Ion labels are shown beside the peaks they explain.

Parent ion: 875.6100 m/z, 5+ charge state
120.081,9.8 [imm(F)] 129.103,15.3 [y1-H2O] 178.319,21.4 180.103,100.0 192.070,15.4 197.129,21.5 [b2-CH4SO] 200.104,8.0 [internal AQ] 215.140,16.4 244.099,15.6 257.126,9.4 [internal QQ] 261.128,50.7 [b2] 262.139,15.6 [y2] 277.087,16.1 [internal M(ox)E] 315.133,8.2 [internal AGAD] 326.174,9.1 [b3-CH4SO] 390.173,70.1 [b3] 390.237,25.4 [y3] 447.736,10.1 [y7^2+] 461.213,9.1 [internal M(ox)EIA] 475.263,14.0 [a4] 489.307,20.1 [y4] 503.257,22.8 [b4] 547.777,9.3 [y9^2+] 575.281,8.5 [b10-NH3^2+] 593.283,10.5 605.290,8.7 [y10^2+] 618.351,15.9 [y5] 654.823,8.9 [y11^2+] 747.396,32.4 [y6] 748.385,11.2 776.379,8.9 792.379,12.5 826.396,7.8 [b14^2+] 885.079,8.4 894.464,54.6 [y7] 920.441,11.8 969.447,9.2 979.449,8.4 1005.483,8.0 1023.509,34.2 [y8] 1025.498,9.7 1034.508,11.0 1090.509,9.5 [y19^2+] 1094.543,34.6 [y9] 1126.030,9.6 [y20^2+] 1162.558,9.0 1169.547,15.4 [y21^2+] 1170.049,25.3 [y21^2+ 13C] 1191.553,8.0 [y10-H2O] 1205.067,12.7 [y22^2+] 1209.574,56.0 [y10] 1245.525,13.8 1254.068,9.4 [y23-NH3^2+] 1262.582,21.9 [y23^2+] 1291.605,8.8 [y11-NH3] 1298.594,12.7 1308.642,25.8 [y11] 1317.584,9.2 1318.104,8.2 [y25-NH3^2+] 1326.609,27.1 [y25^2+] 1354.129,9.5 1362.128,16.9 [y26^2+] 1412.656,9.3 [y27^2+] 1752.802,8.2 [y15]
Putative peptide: LM(ox)EIAQQQHAQQQTAGADASANNAKDDDVVDAEFEEVKDK - 99%
Mods: oxidation on M2
Elemental formula: C180H285N53O72S
Calculated mass: 4372.9990 Da
Intensity explained: 71%
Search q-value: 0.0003
Measured neutral mass: 4373.014 Da

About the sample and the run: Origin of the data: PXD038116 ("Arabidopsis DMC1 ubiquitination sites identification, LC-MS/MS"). In vitro ubiquitinated recombinant DMC1 reduced with DTT, alkylated with acrylamide, FASP trypsin digestion; nanoLC (EASY-nLC 1200, C18) on Orbitrap Fusion Lumos, data-dependent HCD MS/MS. Sample details: organism: Arabidopsis thaliana; material: recombinant DMC1 protein purified from Escherichia coli; treatment: in vitro ubiquitination assay. The digestion used trypsin. For these measurements the instrument was Orbitrap Fusion Lumos.